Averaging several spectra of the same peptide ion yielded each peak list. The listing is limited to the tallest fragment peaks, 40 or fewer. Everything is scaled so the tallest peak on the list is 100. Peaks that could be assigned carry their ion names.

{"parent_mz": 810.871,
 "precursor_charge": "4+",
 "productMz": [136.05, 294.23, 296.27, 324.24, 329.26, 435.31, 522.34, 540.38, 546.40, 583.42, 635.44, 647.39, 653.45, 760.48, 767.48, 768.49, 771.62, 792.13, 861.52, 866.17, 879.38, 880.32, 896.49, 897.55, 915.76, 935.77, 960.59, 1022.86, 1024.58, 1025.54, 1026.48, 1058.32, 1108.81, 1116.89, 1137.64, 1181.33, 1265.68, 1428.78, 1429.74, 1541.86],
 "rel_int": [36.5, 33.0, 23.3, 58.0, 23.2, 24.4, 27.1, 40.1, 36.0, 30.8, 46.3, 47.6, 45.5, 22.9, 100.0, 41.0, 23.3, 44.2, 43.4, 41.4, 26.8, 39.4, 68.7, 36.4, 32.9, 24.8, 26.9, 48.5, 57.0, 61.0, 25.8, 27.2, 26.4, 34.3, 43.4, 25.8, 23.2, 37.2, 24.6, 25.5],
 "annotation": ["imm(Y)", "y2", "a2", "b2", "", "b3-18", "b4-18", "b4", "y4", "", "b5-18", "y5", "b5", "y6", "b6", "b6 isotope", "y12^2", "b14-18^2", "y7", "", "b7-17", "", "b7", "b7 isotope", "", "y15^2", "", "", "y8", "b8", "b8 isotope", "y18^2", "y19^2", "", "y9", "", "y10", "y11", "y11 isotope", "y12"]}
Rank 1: HWESLNEETGGMNDVLYQLYTITHDM(ox)K [0.99]
Modifications: oxidation on M26 | Formula: C141H210N36O48S2 | Calculated monoisotopic mass: 3239.4540 Da | Intensity explained: 80% | Cleavages seen: 18 of 26 | Stretches of unproven order: H1-W2, E3-S4, G10-M12, N13-V15, H24-D25, M26-K27

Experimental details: The sample was obtained from Zea mays. The technique used to fragment the peptides was HCD. Fragments were measured at unit resolution, so match them within 0.5 m/z.